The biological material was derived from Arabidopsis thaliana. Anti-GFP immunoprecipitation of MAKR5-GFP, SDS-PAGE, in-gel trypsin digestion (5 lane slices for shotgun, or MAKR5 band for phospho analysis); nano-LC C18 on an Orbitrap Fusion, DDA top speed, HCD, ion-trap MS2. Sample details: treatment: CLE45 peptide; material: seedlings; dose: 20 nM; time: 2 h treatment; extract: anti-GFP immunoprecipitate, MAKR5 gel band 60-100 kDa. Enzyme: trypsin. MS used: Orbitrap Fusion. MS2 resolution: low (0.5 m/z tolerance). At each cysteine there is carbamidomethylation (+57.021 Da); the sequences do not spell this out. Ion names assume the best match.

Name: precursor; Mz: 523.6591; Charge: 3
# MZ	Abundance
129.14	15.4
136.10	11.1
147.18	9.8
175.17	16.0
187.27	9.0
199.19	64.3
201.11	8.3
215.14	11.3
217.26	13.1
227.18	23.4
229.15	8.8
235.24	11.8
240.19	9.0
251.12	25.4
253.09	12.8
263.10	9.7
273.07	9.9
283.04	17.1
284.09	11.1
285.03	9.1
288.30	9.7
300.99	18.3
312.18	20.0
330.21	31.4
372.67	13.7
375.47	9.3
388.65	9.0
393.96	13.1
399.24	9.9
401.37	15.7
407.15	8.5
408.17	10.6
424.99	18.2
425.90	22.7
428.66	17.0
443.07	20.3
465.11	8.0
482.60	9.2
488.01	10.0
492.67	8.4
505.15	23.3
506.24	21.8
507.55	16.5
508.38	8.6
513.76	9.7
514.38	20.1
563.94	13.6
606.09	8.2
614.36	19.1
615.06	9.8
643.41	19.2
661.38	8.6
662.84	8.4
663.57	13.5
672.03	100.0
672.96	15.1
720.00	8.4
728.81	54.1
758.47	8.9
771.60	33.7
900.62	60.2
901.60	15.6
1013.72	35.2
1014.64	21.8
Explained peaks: 175.17 y1 +R | 288.30 y2 +L | 401.37 y3 +I | 514.38 y4 +I | 643.41 y5 +E | 771.60 y6 +K | 900.62 y7 +E | 1013.72 y8 +I | 507.55 y8++ | 563.94 y9++ +L | 614.36 y10++ +T | 672.03 y11++ +D | 728.81 y12++ +L | 227.18 b2 +LL | 199.19 a2 | 901.60 y7 M+1 | 1014.64 y8 M+1
Candidate sequences:
1. LLDTLIEKEIILR (near certain)
Modifications: none; Elemental formula: C72H129N17O21; Error: +0.4 ppm; Bonds covered: 12 of 12; Order not shown by the fragments: none